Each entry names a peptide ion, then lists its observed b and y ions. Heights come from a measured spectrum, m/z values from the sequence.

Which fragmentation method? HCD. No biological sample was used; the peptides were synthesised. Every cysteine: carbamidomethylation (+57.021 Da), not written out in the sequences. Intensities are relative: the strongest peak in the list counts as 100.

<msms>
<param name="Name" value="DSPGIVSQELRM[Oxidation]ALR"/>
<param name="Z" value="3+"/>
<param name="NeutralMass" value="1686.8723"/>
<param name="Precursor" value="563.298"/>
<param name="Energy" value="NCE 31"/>
<x>175.119 203.066 288.203 331.692 357.140 388.234 452.755 470.225 506.276 516.785 560.301 609.835 666.377 694.888 743.414 757.388</x>
<rel>13 14 1 1 7 9 1 3 1 5 44 100 44 97 61 1</rel>
<assignment>"y1" "b2" "y2" "y5²⁺" "b4" "y6²⁺" "y7²⁺" "b5" "y4" "y8²⁺" "y9²⁺" "y10²⁺" "y11²⁺" "y12²⁺" "y13²⁺" "b14²⁺"</assignment>
</msms>

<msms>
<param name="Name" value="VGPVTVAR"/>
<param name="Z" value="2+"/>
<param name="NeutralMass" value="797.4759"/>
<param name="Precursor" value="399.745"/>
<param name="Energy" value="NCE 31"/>
<x>157.097 175.119 246.156 254.150 273.174 321.700 345.224 350.211 353.218 446.272 454.266 545.341 624.372 642.393 699.415</x>
<rel>5 8 4 6 1 27 11 2 1 100 1 48 1 20 41</rel>
<assignment>"b2" "y1" "y2" "b3" "y5²⁺" "y6²⁺" "y3" "y7²⁺" "b4" "y4" "b5" "y5" "b7" "y6" "y7"</assignment>
</msms>

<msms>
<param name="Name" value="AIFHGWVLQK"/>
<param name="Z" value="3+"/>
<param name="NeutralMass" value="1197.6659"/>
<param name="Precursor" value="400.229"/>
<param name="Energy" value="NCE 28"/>
<x>147.113 185.128 194.631 244.166 275.171 388.255 434.245 469.256 487.324 507.780 526.277 564.322 673.403 712.357 730.425 811.425 867.484 924.509 1014.552</x>
<rel>24 15 1 1 17 30 100 1 16 68 4 11 8 9 82 4 12 1 1</rel>
<assignment>"y1" "b2" "y3²⁺" "y4²⁺" "y2" "y3" "y7²⁺" "b4" "y4" "y8²⁺" "b5" "y9²⁺" "y5" "b6" "y6" "b7" "y7" "b8" "y8"</assignment>
</msms>

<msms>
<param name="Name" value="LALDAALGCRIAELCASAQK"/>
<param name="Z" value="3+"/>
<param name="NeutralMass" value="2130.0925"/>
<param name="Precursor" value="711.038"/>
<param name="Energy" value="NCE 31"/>
<x>147.113 185.128 275.171 298.213 346.208 389.200 413.239 433.241 484.277 504.278 521.279 555.314 623.832 664.308 668.398 703.848 732.358 777.392 788.900 824.419 859.937 906.435 917.451 973.993 977.472 1009.512 1041.551</x>
<rel>13 86 10 11 9 1 15 11 11 9 4 13 4 11 2 7 81 11 63 62 65 8 100 93 7 43 4</rel>
<assignment>"y1" "b2" "y2" "b3" "y3" "y7²⁺" "b4" "y4" "b5" "y5" "b10²⁺" "b6" "y11²⁺" "y6" "b7" "y12²⁺" "y13²⁺" "y7" "y14²⁺" "y15²⁺" "y16²⁺" "y8" "y17²⁺" "y18²⁺" "y9" "y19²⁺" "b10"</assignment>
</msms>

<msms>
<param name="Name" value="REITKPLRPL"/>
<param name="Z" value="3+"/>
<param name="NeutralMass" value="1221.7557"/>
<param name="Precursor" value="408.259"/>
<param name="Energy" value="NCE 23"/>
<x>132.102 229.155 250.645 286.151 298.200 314.692 362.247 363.219 385.256 399.235 412.771 419.761 469.313 497.811 498.340 500.283 533.835 595.393 628.378 723.488</x>
<rel>2 2 1 3 80 4 3 5 4 14 1 1 1 2 12 52 1 100 45 2</rel>
<assignment>"y1" "y2" "b4²⁺" "b2" "y5²⁺" "b5²⁺" "y6²⁺" "b6²⁺" "y3" "b3" "y7²⁺" "b7²⁺" "y8²⁺" "b8²⁺" "y4" "b4" "y9²⁺" "y5" "b5" "y6"</assignment>
</msms>

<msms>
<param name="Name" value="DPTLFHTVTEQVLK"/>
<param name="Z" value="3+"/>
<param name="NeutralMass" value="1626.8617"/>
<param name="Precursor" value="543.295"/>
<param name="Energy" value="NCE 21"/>
<x>147.113 213.087 260.197 308.687 314.135 356.177 359.211 359.265 406.701 427.219 456.235 459.269 487.324 506.759 527.798 574.287 601.332 616.366 635.309 657.874 684.843 708.398 711.346 717.414 741.385 756.925 812.394 816.483 911.462 917.530 1054.589 1269.611</x>
<rel>4 27 2 1 13 4 3 1 7 6 10 3 2 2 9 1 64 4 3 40 2 100 2 25 1 4 1 4 1 5 1 1</rel>
<assignment>"y1" "b2" "y2" "y5²⁺" "b3" "b6²⁺" "y6²⁺" "y3" "b7²⁺" "b4" "b8²⁺" "y8²⁺" "y4" "b9²⁺" "y9²⁺" "b5" "y10²⁺" "y5" "b11²⁺" "y11²⁺" "b12²⁺" "y12²⁺" "b6" "y6" "b13²⁺" "y13²⁺" "b7" "y7" "b8" "y8" "y9" "b11"</assignment>
</msms>

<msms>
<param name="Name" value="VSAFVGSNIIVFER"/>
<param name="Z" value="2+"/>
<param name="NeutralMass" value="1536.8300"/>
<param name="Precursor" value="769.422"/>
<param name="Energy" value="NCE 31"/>
<x>175.119 187.108 258.145 304.162 405.213 451.230 504.282 550.298 567.319 640.854 663.382 776.466 875.462 890.509 977.541 1034.563 1133.631 1280.700 1351.737</x>
<rel>10 7 17 5 28 16 5 14 2 2 17 5 3 10 17 100 36 10 4</rel>
<assignment>"y1" "b2" "b3" "y2" "b4" "y3" "b5" "y4" "y10²⁺" "y11²⁺" "y5" "y6" "b9" "y7" "y8" "y9" "y10" "y11" "y12"</assignment>
</msms>

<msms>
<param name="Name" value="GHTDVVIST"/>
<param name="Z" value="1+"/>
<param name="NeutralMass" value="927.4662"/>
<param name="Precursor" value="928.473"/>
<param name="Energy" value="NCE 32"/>
<x>195.088 207.098 296.135 320.182 411.162 510.231 609.299 722.383 809.415</x>
<rel>42 1 23 1 62 100 97 31 9</rel>
<assignment>"b2" "y2" "b3" "y3" "b4" "b5" "b6" "b7" "b8"</assignment>
</msms>

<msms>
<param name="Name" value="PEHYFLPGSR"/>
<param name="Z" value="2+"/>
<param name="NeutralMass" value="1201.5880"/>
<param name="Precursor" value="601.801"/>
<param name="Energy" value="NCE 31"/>
<x>175.119 227.103 364.162 416.225 488.754 527.225 529.309 553.275 674.293 676.378 787.377 839.441 976.500 1105.542</x>
<rel>20 9 32 38 100 6 19 14 8 68 10 74 14 5</rel>
<assignment>"y1" "b2" "b3" "y4" "y8²⁺" "b4" "y5" "y9²⁺" "b5" "y6" "b6" "y7" "y8" "y9"</assignment>
</msms>

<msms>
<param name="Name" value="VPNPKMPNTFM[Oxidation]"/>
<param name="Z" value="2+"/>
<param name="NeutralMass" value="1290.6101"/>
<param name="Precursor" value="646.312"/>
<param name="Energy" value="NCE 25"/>
<x>166.053 197.128 311.171 313.122 548.252 563.789 596.778 625.265 667.360 756.305 878.455 979.503 981.453 1095.496 1126.571</x>
<rel>100 9 12 21 7 14 69 17 15 7 11 18 44 19 38</rel>
<assignment>"y1" "b2" "b3" "y2" "y9²⁺" "b10²⁺" "y10²⁺" "y5" "b6" "y6" "b8" "b9" "y8" "y9" "b10"</assignment>
</msms>

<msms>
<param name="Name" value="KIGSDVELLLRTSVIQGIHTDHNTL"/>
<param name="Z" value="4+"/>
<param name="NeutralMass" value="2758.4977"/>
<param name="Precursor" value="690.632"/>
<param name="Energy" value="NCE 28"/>
<x>132.102 233.150 242.186 347.193 365.193 419.196 475.738 484.251 501.267 504.249 599.278 600.335 612.869 624.820 687.400 700.326 706.909 721.083 729.378 753.753 756.443 759.425 805.111 812.985 837.385 840.114 842.462 843.126 846.445 877.015 877.808 902.987 905.525 959.529 962.067 1007.490 1016.071 1030.597 1080.592 1130.126 1135.549 1259.667</x>
<rel>29 63 34 8 4 37 7 23 19 7 10 13 6 15 17 26 21 9 16 44 83 81 100 54 49 66 12 37 9 13 18 14 73 17 32 32 12 11 28 12 12 15</rel>
<assignment>"y1" "y2" "b2" "y3" "b7²⁺" "y7²⁺" "y8²⁺" "y4" "b5" "y9²⁺" "y5" "b6" "b11²⁺" "y11²⁺" "b19³⁺" "y6" "b13²⁺" "b20³⁺" "b7" "y20³⁺" "b14²⁺" "b21³⁺" "b22³⁺" "b15²⁺" "y7" "y23³⁺" "b8" "b23³⁺" "y15²⁺" "b16²⁺" "y24³⁺" "y16²⁺" "b17²⁺" "y17²⁺" "b18²⁺" "y9" "y18²⁺" "b19²⁺" "y19²⁺" "y20²⁺" "y10" "y23²⁺"</assignment>
</msms>

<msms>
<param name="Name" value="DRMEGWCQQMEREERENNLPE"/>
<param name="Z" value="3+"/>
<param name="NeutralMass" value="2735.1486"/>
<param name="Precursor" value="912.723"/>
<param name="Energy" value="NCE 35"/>
<x>148.060 245.113 272.135 358.197 388.163 403.176 468.179 532.218 589.240 596.237 643.310 707.831 775.319 804.329 837.381 868.851 871.427 901.410 933.372 935.350 981.426 1000.469 1063.408 1074.465 1102.976 1129.512 1132.965 1167.497 1191.467 1233.018</x>
<rel>3 100 14 4 3 2 2 15 5 3 13 1 9 4 3 3 5 4 5 3 4 3 3 2 14 2 1 8 2 6</rel>
<assignment>"y1" "y2" "b2" "y3" "b6²⁺" "b3" "b7²⁺" "b4" "b5" "b9²⁺" "y10²⁺" "y11²⁺" "b6" "b12²⁺" "y13²⁺" "b13²⁺" "y7" "y14²⁺" "b14²⁺" "b7" "y15²⁺" "y8" "b8" "y16²⁺" "y17²⁺" "y9" "b17²⁺" "y18²⁺" "b9" "y19²⁺"</assignment>
</msms>